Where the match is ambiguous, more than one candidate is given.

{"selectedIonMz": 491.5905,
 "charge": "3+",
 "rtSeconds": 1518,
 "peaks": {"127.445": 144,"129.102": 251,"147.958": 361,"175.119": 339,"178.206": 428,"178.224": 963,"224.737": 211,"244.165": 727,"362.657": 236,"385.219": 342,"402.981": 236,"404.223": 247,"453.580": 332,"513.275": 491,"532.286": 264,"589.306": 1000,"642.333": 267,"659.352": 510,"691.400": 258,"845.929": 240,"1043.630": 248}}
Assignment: RLDQEK[GG]GQTQR
P(correct): 0.99
Mods: a diglycine remnant of ubiquitin on K6; Formula: C58H101N23O22; Mass error: +0.4 ppm; Cleavages seen: 6 of 10; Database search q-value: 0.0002; From protein: Mitochondrial Rho GTPase 2 (RHOT2, Q8IXI1); Organism: Homo sapiens
Assignments:
  175.119 y_1
  404.223 y_3
  532.286 y_4
  589.306 y_5
  385.219 b_3
  513.275 b_4

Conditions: The specimen is from Homo sapiens. Recorded for this sample: strain: HEK293T; material: cells; genotype: mysterin RING finger and ATPase mutant (H4014N/K2426A/K2775A) overexpression; extract: K-ε-GG ubiquitin remnant peptide enrichment. Digestion protease: trypsin. Instrument = Orbitrap Fusion Lumos; fragmentation = HCD.